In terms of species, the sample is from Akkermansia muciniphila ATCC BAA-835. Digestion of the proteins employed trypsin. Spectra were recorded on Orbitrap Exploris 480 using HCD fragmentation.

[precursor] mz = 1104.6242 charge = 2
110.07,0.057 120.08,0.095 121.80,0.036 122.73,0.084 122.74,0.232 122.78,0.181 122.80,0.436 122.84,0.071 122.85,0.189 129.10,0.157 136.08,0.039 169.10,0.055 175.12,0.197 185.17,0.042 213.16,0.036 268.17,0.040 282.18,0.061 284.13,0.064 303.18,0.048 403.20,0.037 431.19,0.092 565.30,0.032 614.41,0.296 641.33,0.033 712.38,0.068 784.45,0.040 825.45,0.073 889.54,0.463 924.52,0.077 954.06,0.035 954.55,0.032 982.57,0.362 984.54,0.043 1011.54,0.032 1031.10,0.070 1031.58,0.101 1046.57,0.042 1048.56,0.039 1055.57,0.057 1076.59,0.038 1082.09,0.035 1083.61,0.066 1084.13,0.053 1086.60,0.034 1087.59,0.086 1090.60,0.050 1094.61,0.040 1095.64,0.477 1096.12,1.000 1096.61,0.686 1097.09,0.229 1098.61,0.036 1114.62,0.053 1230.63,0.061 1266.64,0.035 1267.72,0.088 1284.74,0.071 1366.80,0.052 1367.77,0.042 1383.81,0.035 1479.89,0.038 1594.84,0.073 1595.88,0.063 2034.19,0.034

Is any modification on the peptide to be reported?
No, nothing to report.

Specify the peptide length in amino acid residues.
Peptide length = 21 residues.

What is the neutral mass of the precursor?
The neutral mass is 2207.234 Da, from (m/z − 1.00728) × 2.

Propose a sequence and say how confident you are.
  FPGEPLAIVGLLSQGDVIARR, 90%

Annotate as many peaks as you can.
y1 +R	175.12
y5	614.41
y10	1114.62
y12 +GL	1284.74
y13 +V	1383.81
y15++ +AI	784.45
y17++ +PL	889.54
y18++ +E	954.06
y19++ +G	982.57
y20++ +P	1031.10
b4	431.19
b6 +PL	641.33
b7 +A	712.38
b8 +I	825.45
b9 +V	924.52
b11 +GL	1094.61
b16	1594.84
y9-NH3	984.54
y10-H2O	1096.61
y12-NH3	1267.72
y13-NH3	1366.80
y14-NH3	1479.89
b11-H2O	1076.59
a4	403.20
precursor-H2O++	1095.64
precursor-NH3++	1096.12
int(IV-CO)	185.17
int(IV)	213.16
int(PLA)	282.18
int(PGE)	284.13
imm. F	120.08

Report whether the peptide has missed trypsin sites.
1 (after R20).

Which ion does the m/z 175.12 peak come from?
It is y1 at m/z 175.12: the last residue (R), charge 1+.